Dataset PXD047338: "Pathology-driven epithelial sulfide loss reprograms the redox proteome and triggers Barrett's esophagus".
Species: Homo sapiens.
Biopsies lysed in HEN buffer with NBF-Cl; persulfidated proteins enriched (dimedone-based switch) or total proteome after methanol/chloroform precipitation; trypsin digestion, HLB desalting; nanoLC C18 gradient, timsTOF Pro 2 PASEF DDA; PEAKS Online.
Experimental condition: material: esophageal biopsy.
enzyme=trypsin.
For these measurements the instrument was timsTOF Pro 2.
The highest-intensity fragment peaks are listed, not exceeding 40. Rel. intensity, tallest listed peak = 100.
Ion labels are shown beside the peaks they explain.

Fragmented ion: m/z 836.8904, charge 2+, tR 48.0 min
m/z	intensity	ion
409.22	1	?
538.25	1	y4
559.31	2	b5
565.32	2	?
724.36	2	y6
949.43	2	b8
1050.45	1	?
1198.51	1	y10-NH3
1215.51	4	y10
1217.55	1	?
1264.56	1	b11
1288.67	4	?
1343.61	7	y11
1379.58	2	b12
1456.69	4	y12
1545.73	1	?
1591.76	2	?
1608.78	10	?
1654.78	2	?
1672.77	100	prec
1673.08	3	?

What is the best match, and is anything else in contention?
1. SELKTM[Oxidation]QDSVEDFK (confident, 99%)

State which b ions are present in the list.
b5, b8, b11 and b12.